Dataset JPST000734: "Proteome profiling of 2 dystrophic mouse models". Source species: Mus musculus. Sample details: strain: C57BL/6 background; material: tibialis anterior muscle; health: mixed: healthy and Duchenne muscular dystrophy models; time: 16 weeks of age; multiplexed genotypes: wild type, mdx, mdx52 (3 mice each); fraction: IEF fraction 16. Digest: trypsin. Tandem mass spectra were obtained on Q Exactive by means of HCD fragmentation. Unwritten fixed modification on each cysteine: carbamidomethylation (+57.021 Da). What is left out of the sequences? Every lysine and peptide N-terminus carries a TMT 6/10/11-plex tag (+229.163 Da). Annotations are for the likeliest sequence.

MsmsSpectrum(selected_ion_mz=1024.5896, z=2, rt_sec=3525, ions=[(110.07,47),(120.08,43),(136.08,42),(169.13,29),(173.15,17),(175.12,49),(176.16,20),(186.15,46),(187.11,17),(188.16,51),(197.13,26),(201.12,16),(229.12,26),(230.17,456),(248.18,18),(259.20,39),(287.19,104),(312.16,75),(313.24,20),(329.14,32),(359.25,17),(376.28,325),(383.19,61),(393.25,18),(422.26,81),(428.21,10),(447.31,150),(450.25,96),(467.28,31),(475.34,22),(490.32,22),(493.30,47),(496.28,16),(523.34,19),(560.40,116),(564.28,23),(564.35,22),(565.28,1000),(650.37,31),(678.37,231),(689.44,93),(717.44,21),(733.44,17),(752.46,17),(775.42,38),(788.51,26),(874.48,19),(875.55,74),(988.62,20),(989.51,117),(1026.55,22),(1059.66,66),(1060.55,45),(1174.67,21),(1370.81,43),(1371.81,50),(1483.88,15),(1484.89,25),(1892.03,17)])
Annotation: y1 at 376.28, y2 at 447.31, y3 at 560.40, y4 at 689.44, y5 at 788.51, y7 at 988.62, y8 at 1059.66, y11 at 1370.81, y12 at 1483.88, b1 at 287.19, b2 at 450.25, b3 at 565.28, b4 at 678.37, b5 at 775.42, b6 at 874.48, b7 at 989.51, b8 at 1060.55, y1-17 at 359.25, y12-18^2 at 733.44, a1 at 259.20, a2 at 422.26, a4 at 650.37, internal PV-28 at 169.13, internal SV at 187.11, internal PV at 197.13, internal IS at 201.12, internal DL at 229.12, internal PVD at 312.16, internal PVDA at 383.19, internal PVDAI at 496.28, imm. Y at 136.08, cleaved tag at 230.17, y11 iso1 at 1371.81, y12 iso1 at 1484.89
First choice: GYDLPVDAISVQ(deam)LAK
Est. probability: 99%
Not ruled out: none in contention
Mods: deamidation on Q12
Calculated monoisotopic mass: 2047.1607 Da
Precursor error: +1.9 ppm
Share of listed intensity explained: 83%
Precursor neutral mass: 2047.165 Da
Residues the ladder does not order: I9-S10